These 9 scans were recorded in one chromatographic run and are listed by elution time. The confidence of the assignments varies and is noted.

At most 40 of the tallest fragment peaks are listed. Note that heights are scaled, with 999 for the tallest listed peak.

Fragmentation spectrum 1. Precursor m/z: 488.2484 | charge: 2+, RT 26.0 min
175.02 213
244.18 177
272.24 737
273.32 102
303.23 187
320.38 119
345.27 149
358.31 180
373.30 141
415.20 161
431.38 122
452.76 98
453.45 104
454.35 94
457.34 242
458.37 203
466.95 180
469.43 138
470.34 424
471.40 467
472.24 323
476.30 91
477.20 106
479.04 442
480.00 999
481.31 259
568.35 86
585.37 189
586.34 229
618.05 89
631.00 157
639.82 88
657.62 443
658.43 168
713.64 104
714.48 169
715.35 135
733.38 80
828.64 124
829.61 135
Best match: FN(deam)GAQVNPK
Chance of being right: 90%
Could also be: FNGAQ(deam)VNPK (confidence 5%)
Same sequence; the site is what is uncertain.
Theoretical neutral mass: 974.4821 Da; Precursor mass error: +0.1 ppm; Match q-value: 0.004; Protein match: Sacsin (Sacs, Q9JLC8); Taxon: Mus musculus; Precursor neutral mass: 974.482 Da
Assigned peaks for the leading candidate: {"y_2+": 244.18, "b_3-NH3+": 303.23, "y_3+": 358.31, "y_4+": 457.34, "precursor-H2O++": 479.04, "y_5-NH3+": 568.35, "y_5+": 585.37}

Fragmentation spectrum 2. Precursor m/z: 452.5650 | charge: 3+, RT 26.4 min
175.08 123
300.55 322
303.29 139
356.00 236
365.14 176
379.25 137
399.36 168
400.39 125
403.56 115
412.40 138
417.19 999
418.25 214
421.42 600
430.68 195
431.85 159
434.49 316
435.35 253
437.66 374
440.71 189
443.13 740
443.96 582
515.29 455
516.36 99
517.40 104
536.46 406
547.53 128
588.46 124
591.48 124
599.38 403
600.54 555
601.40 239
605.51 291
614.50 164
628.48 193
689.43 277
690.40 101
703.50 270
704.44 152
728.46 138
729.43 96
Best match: (cam)-VKDDIESLHDK
Chance of being right: 85%
Could also be: something else (confidence 15%)
Theoretical neutral mass: 1354.6729 Da; Precursor mass error: +0.2 ppm; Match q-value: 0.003; Protein match: Cytoplasmic dynein 1 heavy chain 1 (Dync1h1, Q9JHU4); Taxon: Mus musculus; Precursor neutral mass: 1354.673 Da
Assigned peaks: {"y_5++": 300.55, "y_6++": 365.14, "b_6++": 379.25, "y_3+": 399.36, "y_7++": 421.42, "b_4+": 515.29, "b_4+ M+1": 516.36, "y_9++": 536.46, "y_5+": 599.38, "y_10++": 600.54, "b_10++": 605.51, "b_5+": 628.48, "y_6+": 728.46}

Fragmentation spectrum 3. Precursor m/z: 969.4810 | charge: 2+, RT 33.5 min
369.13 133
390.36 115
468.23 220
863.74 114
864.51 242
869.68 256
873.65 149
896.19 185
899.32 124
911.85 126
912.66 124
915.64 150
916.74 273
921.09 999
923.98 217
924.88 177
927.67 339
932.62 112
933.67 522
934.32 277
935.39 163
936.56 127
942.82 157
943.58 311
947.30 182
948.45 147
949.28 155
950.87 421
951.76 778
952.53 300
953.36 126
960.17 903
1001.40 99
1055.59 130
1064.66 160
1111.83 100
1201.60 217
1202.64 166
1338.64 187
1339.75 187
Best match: EQLEVHHSLGPQAYSNK selected as M+1
Chance of being right: 85%
Could also be: something else (confidence 15%)
Theoretical neutral mass: 1935.9439 Da; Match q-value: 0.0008; Protein match: Dystonin (Dst, Q91ZU6); Taxon: Mus musculus; Precursor neutral mass: 1936.947 Da (M+1 peak)
Assigned peaks: {"y_8+": 864.51, "b_7+": 873.65, "precursor-H2O++": 960.17, "b_9-H2O+": 1055.59, "y_10+": 1064.66, "y_11+": 1201.60, "y_11+ M+1": 1202.64, "y_12+": 1338.64, "y_12+ M+1": 1339.75}

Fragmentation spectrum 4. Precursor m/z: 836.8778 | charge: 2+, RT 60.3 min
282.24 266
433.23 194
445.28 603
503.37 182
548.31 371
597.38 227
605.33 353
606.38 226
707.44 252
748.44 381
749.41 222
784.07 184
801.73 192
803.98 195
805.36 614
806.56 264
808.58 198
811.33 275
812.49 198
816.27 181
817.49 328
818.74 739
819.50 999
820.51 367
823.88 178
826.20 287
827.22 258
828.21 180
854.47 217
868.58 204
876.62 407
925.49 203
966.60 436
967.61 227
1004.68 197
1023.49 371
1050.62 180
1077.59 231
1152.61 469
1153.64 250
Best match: EDYIE(cam)FASLDGSNR
Chance of being right: 35%
Could also be: something else (confidence 65%)
Precursor neutral mass: 1671.741 Da
Assigned peaks: {"y_4+": 433.23, "b_4-H2O+": 503.37, "y_5+": 548.31, "b_5+": 707.44, "y_7+": 748.44, "y_7+ M+1": 749.41, "y_8+": 819.50, "y_8+ M+1": 820.51, "b_6+": 854.47, "b_7+": 925.49, "y_9+": 966.60, "y_9+ M+1": 967.61, "y_10+": 1152.61, "y_10+ M+1": 1153.64}

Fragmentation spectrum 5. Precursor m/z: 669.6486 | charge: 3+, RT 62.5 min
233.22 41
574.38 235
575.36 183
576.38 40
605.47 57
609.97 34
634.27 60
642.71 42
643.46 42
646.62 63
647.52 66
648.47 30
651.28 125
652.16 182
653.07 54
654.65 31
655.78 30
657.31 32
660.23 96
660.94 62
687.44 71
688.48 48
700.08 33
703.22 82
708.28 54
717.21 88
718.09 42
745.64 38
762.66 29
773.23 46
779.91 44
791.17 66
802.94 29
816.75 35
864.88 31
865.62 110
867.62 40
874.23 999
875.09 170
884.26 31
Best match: FINSFGHEN(deam)SWIGLNDR
Chance of being right: 85%
Could also be: something else (confidence 15%)
Theoretical neutral mass: 2005.9282 Da; Precursor mass error: -2.1 ppm; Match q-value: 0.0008; Protein match: Neurocan core protein (Ncan, P55066); Taxon: Mus musculus; Precursor neutral mass: 2005.924 Da
Assigned peaks: {"a_2+": 233.22, "y_5+": 574.38, "b_11-H2O++ or b_11-NH3++": 652.16, "b_11++": 660.94, "y_6+": 687.44, "y_12++": 700.08, "b_12++": 717.21, "y_15++": 874.23}

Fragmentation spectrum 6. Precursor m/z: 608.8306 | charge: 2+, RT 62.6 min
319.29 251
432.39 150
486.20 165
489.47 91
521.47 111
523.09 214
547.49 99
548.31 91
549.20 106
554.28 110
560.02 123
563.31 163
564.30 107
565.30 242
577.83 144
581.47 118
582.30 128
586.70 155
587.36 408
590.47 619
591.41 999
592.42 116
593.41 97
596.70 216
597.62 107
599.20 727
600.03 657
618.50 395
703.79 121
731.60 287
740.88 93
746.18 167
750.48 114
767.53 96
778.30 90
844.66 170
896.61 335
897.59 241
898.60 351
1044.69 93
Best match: ATAELIWLN(deam)GK
Chance of being right: 95%
Could also be: n/a
Theoretical neutral mass: 1215.6499 Da; Precursor mass error: -2.7 ppm; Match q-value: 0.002; Protein match: Microtubule-actin cross-linking factor 1, isoforms 1/2/3/4 (Macf1, Q9QXZ0); Taxon: Mus musculus; Precursor neutral mass: 1215.647 Da
Assigned peaks: {"y_3+": 319.29, "y_4+": 432.39, "y_9++": 523.09, "b_6-H2O+": 581.47, "y_5+": 618.50, "y_6+": 731.60, "b_7-H2O+": 767.53, "y_7+": 844.66, "b_8+": 898.60, "y_9+": 1044.69}

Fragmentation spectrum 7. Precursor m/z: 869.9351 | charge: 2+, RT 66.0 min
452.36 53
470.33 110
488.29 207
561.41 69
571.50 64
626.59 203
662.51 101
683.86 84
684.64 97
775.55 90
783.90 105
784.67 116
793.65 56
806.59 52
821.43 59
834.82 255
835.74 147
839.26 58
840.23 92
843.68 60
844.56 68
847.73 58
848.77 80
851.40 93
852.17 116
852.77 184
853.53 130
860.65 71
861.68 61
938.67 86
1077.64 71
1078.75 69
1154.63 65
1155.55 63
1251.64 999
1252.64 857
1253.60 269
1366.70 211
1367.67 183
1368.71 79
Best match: ATSIDPN(deam)TYITWIDK
Chance of being right: 95%
Could also be: n/a
Theoretical neutral mass: 1737.8461 Da; Precursor mass error: +5.5 ppm; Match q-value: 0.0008; Protein match: Cytoplasmic dynein 1 heavy chain 1 (Dync1h1, Q9JHU4); Taxon: Mus musculus; Precursor neutral mass: 1737.856 Da
Assigned peaks: {"b_5-H2O+": 470.33, "b_5+": 488.29, "y_4+": 561.41, "y_10++": 626.59, "y_5+": 662.51, "y_11++": 683.86, "y_6+": 775.55, "y_13++": 783.90, "y_14++": 834.82, "y_7+": 938.67, "b_10+": 1077.64, "y_9+": 1154.63, "y_10+": 1251.64, "y_10+ M+1": 1252.64, "y_11+": 1366.70, "y_11+ M+1": 1367.67}

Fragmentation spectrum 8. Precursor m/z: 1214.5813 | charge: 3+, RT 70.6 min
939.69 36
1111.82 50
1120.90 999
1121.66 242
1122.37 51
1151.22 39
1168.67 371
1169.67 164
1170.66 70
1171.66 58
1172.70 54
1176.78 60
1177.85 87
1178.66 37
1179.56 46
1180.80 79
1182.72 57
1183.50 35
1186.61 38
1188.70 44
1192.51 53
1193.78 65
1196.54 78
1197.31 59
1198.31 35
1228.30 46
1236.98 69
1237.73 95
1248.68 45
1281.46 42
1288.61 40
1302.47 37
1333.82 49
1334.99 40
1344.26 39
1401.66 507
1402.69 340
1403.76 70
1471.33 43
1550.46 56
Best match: VATDSFDSHAEQIPPC(cam)LTSESSLPSPWGTPALSR selected as M+1
Chance of being right: 60%
Could also be: something else (confidence 40%)
Precursor neutral mass: 3640.722 Da (M+1 peak)
Assigned peaks: {"y_21++": 1120.90, "y_11+": 1168.67, "y_11+ M+1": 1169.67, "b_12+": 1288.61, "b_13+": 1401.66, "b_13+ M+1": 1402.69}

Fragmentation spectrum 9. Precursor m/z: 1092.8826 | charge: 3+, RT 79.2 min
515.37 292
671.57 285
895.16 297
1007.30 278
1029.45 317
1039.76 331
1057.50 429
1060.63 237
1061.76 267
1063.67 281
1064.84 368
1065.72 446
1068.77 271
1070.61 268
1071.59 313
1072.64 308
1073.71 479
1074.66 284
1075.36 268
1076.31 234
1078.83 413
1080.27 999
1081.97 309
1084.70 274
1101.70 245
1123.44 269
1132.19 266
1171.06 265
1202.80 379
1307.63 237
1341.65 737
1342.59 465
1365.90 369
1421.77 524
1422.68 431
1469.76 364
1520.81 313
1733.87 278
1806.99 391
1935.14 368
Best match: LFGLGASLLTQASTLM(ox)SVQPEADTQGQPSPSK selected as M+1
Chance of being right: 55%
Could also be: something else (confidence 45%)
Precursor neutral mass: 3275.626 Da (M+1 peak)
Assigned peaks: {"y_5+": 515.37, "y_13++": 671.57, "b_18-H2O++": 895.16, "a_11+": 1073.71, "b_11-NH3+": 1084.70, "b_11+": 1101.70, "y_23++": 1202.80, "y_13+": 1341.65, "y_13+ M+1": 1342.59, "y_14+": 1469.76, "b_18+": 1806.99, "b_19+": 1935.14}

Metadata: The sample was prepared from Mus musculus. Sample details: run type: fraction series; material: brain; extract: whole proteome, in-gel tryptic digest; fraction: 1. Proteolysis: trypsin. The instrument in this experiment was LTQ Orbitrap; ions were fragmented by CID. Fragment m/z values are accurate only to about 0.5.